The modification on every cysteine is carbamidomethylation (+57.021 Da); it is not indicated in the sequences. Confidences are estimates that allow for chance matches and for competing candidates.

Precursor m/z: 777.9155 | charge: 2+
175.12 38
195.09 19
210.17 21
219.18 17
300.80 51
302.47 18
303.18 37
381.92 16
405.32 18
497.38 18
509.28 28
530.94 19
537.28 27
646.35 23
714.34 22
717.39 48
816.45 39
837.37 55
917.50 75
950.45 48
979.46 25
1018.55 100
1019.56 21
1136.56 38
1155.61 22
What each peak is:
ion	m/z
y1 +R	175.12
y2 +Q	303.18
y5 +ELT	646.35
y6 +A	717.39
y7 +V	816.45
y8 +T	917.50
y9 +T	1018.55
y10 +H	1155.61
b5	537.28
a5	509.28
internal GH	195.09
Peptide candidates:
- LTQGHTTVAELTQR | very high
PTMs: none | Calculated monoisotopic mass: 1553.8162 Da | Share of listed intensity explained: 54% | Backbone bonds with an ion: 8 of 13 | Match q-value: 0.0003 | Observed mass: 1553.816 Da | Stretches of unproven order: L1-G4, E10-T12

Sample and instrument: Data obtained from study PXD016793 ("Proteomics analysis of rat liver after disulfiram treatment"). Biological source: Rattus norvegicus. Sample details: strain: Sprague-Dawley; material: liver; treatment: none (standard diet alone); dose: 0 mg/kg body weight; medium: standard diet; time: 12 weeks. Enzymatic digestion was performed using trypsin. Measured on Q Exactive (HCD).